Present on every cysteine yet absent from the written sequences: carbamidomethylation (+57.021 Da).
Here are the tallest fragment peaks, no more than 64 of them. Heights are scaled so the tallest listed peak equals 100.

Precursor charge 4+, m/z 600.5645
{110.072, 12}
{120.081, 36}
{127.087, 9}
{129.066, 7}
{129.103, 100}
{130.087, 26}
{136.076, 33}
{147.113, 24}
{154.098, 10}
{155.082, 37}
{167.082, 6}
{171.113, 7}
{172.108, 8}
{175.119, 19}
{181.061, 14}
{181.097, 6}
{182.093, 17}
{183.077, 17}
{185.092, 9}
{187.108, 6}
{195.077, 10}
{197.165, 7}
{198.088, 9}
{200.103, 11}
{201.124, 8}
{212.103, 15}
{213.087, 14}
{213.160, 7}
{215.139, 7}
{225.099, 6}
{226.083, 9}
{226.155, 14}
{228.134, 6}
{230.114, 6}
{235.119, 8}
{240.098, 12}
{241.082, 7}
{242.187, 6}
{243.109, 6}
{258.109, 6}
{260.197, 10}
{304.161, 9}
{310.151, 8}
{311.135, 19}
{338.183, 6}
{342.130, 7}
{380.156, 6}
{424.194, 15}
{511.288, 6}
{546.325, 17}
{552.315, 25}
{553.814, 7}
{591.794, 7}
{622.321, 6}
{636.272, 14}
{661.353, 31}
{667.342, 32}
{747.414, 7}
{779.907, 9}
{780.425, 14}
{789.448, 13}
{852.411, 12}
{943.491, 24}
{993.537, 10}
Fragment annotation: immonium F 120.081, y1-H2O 129.103, y1-NH3 130.087, y1 147.113, a2 172.108, b2-H2O 182.093, b2-NH3 183.077, b2 200.103, y2-H2O 242.187, y2 260.197, b3-H2O 310.151, b3-NH3 311.135, internal PDE 342.130, b4-H2O 424.194, y5 546.325, y10 2+ 553.814, b6-H2O 636.272, y6 661.353, y7 789.448, y9 993.537
Peptide: QAQNPDEGPKLDLGFKDGQTIK (prob. 0.90)
Modifications: none | Formula: C104H167N29O36 | Theoretical neutral mass: 2398.2129 Da | Error: +6.7 ppm | Intensity explained: 44% | Backbone bonds with an ion: 8 of 21 | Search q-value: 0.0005 | Source protein: Adaptin ear-binding coat-associated protein 2 (Necap2, Q9D1J1) | Species: Mus musculus | Order not fixed by the main ion series: Q1-A2, Q3-D12, G14-F15, G18-T20
Another precursor seems to contribute: QEYLDTLYR (2+), giving y1 175.119, b2 258.109, y2 338.183, y4 552.315, y5 667.342, y6 780.425, y7 943.491

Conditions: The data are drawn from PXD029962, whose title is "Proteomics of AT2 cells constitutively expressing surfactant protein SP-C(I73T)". Taxonomy: Mus musculus. Conditions of this sample: strain: C57BL/6J; material: isolated lung alveolar type 2 cells; genotype: wild type (WT/CreERT). Protein digestion was performed with trypsin. Acquisition: HCD on Q Exactive HF.